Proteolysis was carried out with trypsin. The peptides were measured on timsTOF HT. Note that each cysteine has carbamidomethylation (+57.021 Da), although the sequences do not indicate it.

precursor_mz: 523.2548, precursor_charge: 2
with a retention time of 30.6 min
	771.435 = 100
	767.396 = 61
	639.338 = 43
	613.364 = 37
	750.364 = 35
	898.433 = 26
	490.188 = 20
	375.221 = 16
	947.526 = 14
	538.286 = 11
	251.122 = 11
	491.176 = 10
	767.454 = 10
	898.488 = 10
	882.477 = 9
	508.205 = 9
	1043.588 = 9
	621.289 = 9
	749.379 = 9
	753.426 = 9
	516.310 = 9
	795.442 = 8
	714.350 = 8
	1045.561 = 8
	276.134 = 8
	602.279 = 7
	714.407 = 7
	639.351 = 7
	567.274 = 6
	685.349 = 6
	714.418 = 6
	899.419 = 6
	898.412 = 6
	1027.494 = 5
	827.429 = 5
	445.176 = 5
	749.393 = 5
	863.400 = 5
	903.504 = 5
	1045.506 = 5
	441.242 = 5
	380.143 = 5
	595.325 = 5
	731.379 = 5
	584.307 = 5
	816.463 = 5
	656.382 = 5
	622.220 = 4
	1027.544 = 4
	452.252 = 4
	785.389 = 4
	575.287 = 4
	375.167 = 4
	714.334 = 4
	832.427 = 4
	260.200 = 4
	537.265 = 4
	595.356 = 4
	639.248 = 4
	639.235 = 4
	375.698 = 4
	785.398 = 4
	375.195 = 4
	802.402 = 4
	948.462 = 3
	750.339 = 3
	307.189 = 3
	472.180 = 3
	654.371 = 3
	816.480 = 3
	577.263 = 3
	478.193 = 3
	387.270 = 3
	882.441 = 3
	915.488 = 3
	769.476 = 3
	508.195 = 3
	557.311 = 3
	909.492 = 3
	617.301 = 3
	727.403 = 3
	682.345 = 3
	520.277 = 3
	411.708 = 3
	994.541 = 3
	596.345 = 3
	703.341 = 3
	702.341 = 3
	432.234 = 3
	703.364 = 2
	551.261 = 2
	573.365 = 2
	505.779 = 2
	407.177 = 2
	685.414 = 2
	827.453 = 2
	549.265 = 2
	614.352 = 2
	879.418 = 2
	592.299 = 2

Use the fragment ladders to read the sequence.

Charge 2+ and m/z 523.2548 put the neutral mass of the precursor at 1044.495 Da.

Starting from water plus a proton (19.018), the y series reads from the C-terminus:
y2 260.200: +241.182 = a gap, perhaps K + L/I
y3 375.221: +115.021 = D
y4 538.286: +163.065 = Y
y5 639.338: +101.052 = T
y6 767.396: +128.058 = Q
y7 898.433: +131.037 = M
Last y -> MH+ (whole peptide): 147.07 = F

So far the sequence reads FMQTYD[gap 241.182], with masses in place of the unread parts.

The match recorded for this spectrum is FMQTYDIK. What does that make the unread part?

241.182 = IK (calculated 241.179)
Its calculated mass is 1044.495 Da, and the precursor gives 1044.495.

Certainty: confident, 99%
Peak annotations: 260.200 -> y2+; 375.221 -> y3+; 538.286 -> y4+; 639.338 -> y5+; 767.396 -> y6+; 898.433 -> y7+; 407.177 -> b3+; 520.277 -> y4-H2O+; 749.379 -> y6-H2O+; 750.364 -> y6-NH3+; 375.195 -> y6-H2O++; 251.122 -> a2+; 1045.506 -> prec+; 508.205 -> int(QTYD)